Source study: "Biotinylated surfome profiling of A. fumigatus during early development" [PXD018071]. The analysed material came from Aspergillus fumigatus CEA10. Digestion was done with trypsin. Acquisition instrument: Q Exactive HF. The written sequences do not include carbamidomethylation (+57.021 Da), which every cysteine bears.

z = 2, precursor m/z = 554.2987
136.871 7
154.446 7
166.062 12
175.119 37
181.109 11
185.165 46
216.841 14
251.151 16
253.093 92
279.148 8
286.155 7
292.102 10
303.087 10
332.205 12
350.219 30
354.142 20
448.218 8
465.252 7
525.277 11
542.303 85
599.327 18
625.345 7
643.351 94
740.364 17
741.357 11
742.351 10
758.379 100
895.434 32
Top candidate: VIHDTPAAQR
Confidence: firm
Runners-up: none close
Elemental formula: C47H78N16O15 | Error: -0.4 ppm | Backbone bonds with an ion: 5 of 9 | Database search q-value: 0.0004 | Protein: Nephrocystin 3-like N-terminal domain-containing protein (KXV57_000471, A0A9P8N8D5) | Species: Aspergillus fumigatus | Order not shown by the fragments: V1-I2, P6-Q9
Ion assignments: 175.119 y1 | 185.165 a2 | 251.151 internal IH | 253.093 internal HD | 286.155 y2-17 | 332.205 b3-18 | 350.219 b3 | 354.142 internal HDT | 448.218 y8^2+ | 465.252 b4 | 525.277 y5-17 | 542.303 y5 | 625.345 y6-18 | 643.351 y6 | 740.364 y7-18 | 741.357 y7-17 | 758.379 y7 | 895.434 y8